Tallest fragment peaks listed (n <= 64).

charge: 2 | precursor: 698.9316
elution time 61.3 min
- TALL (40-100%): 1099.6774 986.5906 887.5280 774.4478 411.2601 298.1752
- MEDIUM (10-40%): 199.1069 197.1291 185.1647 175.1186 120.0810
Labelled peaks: 175.1186 [y(1) +R]; 774.4478 [y(8)]; 887.5280 [y(9) +L]; 986.5906 [y(10) +V]; 1099.6774 [y(11) +L]; 199.1069 [b(2) +TP]; 298.1752 [b(3) +V]; 411.2601 [b(4) +L]; 197.1291 [int PV]
Candidates:
  TPVLVLGATSLIGR, 90%
Precursor mass error: +2.6 ppm
Cleavages seen: 6 of 13
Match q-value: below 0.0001
Protein: NADH-ubiquinone oxidoreductase (CCNA_03538, A0A0H3CF78)
Location: 9-22
Protein's organism: Caulobacter vibrioides
Precursor neutral mass: 1395.849 Da
Stretches of unproven order: T1-P2, G7-G13

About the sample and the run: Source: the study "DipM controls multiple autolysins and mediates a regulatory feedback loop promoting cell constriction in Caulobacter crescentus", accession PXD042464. Organism: Caulobacter vibrioides. The sample: strain: NA1000 derivative; material: cells; extract: anti-FLAG co-immunoprecipitation after formaldehyde crosslinking. Enzyme used for proteolysis: trypsin. Instrument: Q Exactive Plus; fragmentation: HCD.